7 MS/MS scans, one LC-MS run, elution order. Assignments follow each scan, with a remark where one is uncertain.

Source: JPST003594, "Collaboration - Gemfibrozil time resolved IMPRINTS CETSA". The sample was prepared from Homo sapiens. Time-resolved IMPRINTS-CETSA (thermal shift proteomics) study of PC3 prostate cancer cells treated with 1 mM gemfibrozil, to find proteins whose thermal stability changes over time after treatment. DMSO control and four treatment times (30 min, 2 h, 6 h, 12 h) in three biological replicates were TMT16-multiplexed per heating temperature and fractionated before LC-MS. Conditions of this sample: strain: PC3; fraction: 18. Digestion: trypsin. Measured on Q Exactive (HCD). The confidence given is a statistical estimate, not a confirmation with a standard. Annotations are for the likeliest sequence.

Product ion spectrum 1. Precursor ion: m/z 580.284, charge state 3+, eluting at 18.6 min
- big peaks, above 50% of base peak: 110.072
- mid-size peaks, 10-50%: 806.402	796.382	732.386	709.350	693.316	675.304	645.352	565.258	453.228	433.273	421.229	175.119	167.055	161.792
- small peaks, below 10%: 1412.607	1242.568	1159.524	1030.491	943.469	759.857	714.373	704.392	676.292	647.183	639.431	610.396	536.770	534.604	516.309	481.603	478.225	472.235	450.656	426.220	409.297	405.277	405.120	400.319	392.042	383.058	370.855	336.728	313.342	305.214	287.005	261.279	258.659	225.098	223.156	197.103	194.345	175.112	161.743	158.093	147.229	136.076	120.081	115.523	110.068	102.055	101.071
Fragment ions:
y1+ 175.119
y4+ 478.225
y5+ 565.258
y6+ 693.316
y7+ 806.402
y8+ 943.469
y8++ 472.235
y9+ 1030.491
y10+ 1159.524
b1+ 433.273
b3+ 709.350
b4+ 796.382
y1-NH3+ 158.093
y6-H2O+ 675.304
y6-NH3+ 676.292
y11-CH4SO+ 1242.568
b2-CH4SO+ 516.309
b3-CH4SO+ 645.352
b4-CH4SO+ 732.386
a1+ 405.277
int SH-CO 197.103
int SH 225.098
imm. Q 101.071
imm. E 102.055
imm. H 110.072
tag ion 305.214
Hits:
  (tmtpro)-QM(ox)ESHIQSTSDR (confident)

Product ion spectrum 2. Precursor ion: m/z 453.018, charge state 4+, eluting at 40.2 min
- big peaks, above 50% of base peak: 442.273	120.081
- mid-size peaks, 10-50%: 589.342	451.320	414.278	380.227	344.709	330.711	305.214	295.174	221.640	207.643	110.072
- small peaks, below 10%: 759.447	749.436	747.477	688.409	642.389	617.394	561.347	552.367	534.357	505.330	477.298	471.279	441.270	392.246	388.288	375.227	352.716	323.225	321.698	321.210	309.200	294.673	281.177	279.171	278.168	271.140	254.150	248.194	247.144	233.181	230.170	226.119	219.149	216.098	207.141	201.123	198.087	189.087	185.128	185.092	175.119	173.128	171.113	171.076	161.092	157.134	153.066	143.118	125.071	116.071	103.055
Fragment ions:
y1+ 451.320
y2+ 552.367
y4++ 375.227
b1+ 442.273
b1++ 221.640
b2+ 589.342
b2++ 295.174
b3+ 688.409
b3++ 344.709
b4+ 759.447
b4++ 380.227
y2-H2O+ 534.357
y3-H2O+ 617.394
y3-H2O++ 309.200
b6-H2O++ 471.279
a1+ 414.278
a2+ 561.347
int VA-CO 143.118
int AL-CO 157.134
int ST-CO 161.092
int ST-H2O 171.076
int VA 171.113
int LS-CO 173.128
int T(-h2o)T 185.092
int AL 185.128
int ST 189.087
int NT(-h2o) 198.087
int LS 201.123
int TN 216.098
int FV-CO 219.149
int FV 247.144
imm. H 110.072
imm. F 120.081
tag ion 305.214
Hits:
  (tmtpro)-HFVALSTNT(-h2o)TK(tmtpro) (leaning)
  (tmtpro)-HFVALS(-h2o)TNTTK(tmtpro) (doubtful)
  (tmtpro)-HFVALSTNTT(-h2o)K(tmtpro) (doubtful)
These differ only in where the modification sits.

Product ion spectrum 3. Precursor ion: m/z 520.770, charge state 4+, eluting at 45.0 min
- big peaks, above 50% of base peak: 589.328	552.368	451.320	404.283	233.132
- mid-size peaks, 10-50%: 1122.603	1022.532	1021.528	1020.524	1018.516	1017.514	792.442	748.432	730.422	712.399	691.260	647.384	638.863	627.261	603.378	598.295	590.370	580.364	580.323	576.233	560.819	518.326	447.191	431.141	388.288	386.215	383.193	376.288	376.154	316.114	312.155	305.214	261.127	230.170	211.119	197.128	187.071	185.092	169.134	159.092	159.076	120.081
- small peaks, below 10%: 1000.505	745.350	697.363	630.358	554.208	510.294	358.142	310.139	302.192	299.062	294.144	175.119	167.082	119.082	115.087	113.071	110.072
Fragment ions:
y1+ 451.320
y2+ 580.364
y4+ 792.442
y6++ 510.294
y7++ 560.819
y8++ 589.328
y9++ 638.863
b2+ 261.127
b3+ 376.154
b4+ 447.191
b5+ 576.233
b6+ 691.260
y8-H2O++ 580.323
b2-CH4SO+ 197.128
b3-CH4SO+ 312.155
b3-H2O+ 358.142
b4-CH4SO+ 383.193
b6-CH4SO+ 627.261
a2+ 233.132
int DAE 316.114
int GTAR 386.215
int DAED 431.141
tag ion 305.214
Hits:
  M(ox)LDAEDIVGTARPDEK(tmtpro) (confident)

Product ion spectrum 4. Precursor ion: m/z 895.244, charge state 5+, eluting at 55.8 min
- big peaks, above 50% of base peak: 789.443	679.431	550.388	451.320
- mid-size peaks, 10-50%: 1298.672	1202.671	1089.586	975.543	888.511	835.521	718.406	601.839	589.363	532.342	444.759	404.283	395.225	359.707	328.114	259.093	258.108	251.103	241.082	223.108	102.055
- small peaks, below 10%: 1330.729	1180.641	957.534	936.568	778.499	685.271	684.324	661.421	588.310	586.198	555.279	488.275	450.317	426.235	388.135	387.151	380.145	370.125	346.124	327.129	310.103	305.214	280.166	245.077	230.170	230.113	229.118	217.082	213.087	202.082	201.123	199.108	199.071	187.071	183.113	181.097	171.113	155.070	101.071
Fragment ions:
y1+ 451.320
y2+ 550.388
y3+ 679.431
y4+ 778.499
y5+ 835.521
y6+ 936.568
y8+ 1180.641
b1+ 404.283
b2+ 532.342
b3+ 589.363
b4+ 718.406
b5+ 789.443
b6+ 888.511
b7+ 975.543
b8+ 1089.586
b9+ 1202.671
b10+ 1330.729
y3-H2O+ 661.421
b7-H2O+ 957.534
int AV 171.113
int TP-H2O 181.097
int TV-H2O 183.113
int GE 187.071
int ES-H2O 199.071
int TP 199.108
int TV 201.123
int SN 202.082
int ES 217.082
int EV 229.118
int TQ 230.113
int EE-H2O 241.082
int DE 245.077
int QE 258.108
int EE 259.093
int EES-H2O 328.114
int EES 346.124
int EEE-H2O 370.125
int QEE 387.151
int EEE 388.135
int PTVQ 426.235
int PTVQE 555.279
int PTVQEE 684.324
imm. Q 101.071
imm. E 102.055
tag ion 305.214
Hits:
  (tmtpro)-VQGEAVSNIQENTQTPTVQEESEEEEVDETGVEVK(tmtpro) with an M+3 precursor (fairly confident)

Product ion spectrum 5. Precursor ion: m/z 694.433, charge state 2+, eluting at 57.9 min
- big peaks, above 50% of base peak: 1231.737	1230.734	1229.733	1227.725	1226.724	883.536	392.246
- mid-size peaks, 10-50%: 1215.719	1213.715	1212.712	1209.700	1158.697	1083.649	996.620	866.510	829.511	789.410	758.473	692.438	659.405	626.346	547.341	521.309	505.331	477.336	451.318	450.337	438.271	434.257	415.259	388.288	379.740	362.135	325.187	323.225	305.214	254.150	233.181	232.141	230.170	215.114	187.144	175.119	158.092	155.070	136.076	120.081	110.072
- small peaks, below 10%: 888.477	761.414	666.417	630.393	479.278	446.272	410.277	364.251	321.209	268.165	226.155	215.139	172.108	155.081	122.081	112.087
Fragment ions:
y1+ 175.119
y2+ 232.141
y4+ 446.272
y6+ 630.393
y9+ 883.536
y10+ 996.620
b1+ 392.246
b2+ 505.331
b4+ 659.405
b5+ 758.473
b6+ 829.511
y1-NH3+ 158.092
y2-NH3+ 215.114
y9-NH3+ 866.510
a1+ 364.251
a2+ 477.336
int PGV 254.150
int LPG 268.165
int PGVA 325.187
int PGVAL 438.271
imm. R-NH3 112.087
tag ion 305.214
Hits:
  (tmtpro)-SLPGVALTLGR (confident)

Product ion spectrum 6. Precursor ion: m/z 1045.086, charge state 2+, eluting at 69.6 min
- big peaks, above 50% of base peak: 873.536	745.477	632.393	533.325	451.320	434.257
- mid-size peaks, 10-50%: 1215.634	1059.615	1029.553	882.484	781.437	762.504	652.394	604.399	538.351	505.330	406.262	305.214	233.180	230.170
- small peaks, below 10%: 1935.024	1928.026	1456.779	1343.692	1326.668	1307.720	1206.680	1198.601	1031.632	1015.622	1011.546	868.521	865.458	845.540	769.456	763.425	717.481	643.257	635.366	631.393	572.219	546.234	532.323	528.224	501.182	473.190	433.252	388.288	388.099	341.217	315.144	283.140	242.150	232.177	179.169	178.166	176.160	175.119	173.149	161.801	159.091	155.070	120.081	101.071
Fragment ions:
y1+ 451.320
y2+ 538.351
y3+ 652.394
y4+ 781.437
y5+ 882.484
y6+ 1029.553
y7+ 1215.634
y8+ 1343.692
y9+ 1456.779
b1+ 434.257
b2+ 533.325
b3+ 632.393
b4+ 745.477
b5+ 873.536
b6+ 1059.615
b7+ 1206.680
b8+ 1307.720
y3-NH3+ 635.366
y4-H2O+ 763.425
y5-NH3+ 865.458
y6-H2O+ 1011.546
y7-NH3+ 1198.601
y8-NH3+ 1326.668
a1+ 406.262
a2+ 505.330
a3+ 604.399
a4+ 717.481
a5+ 845.540
int LQ 242.150
int QW 315.144
int VLQ 341.217
imm. Q 101.071
imm. F 120.081
imm. W 159.091
tag ion 305.214
Hits:
  (tmtpro)-EVVLQWFTENSK(tmtpro) with an M+1 precursor (confident)

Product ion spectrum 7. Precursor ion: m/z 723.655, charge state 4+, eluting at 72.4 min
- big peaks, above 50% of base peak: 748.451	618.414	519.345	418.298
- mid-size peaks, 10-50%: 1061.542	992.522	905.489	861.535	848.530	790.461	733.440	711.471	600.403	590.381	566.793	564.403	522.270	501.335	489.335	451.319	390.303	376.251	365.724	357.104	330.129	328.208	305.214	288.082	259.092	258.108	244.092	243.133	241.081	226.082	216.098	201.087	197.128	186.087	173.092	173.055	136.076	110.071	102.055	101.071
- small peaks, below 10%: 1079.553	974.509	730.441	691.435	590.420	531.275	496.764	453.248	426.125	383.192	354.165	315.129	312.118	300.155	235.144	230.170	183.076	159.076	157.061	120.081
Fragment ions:
y1+ 451.319
y2+ 564.403
y3+ 711.471
y4+ 848.530
b1+ 376.251
b2+ 489.335
b3+ 590.381
b4+ 691.435
b5+ 748.451
b6+ 861.535
b5-H2O+ 730.441
int VEA 300.155
imm. Q 101.071
imm. E 102.055
imm. H 110.071
imm. F 120.081
imm. Y 136.076
tag ion 305.214
Hits:
  (tmtpro)-AITTGLQEYVEAVSFQHFIK(tmtpro) with an M+2 precursor (fairly confident)
  (tmtpro)-AITTGLQEYVEAVSFQ(deam)HFIK(tmtpro) with an M+1 precursor (doubtful)
  (tmtpro)-AITTGLQ(deam)EYVEAVSFQHFIK(tmtpro) with an M+1 precursor (doubtful)
Deamidation and a 13C precursor both add about 1 Da.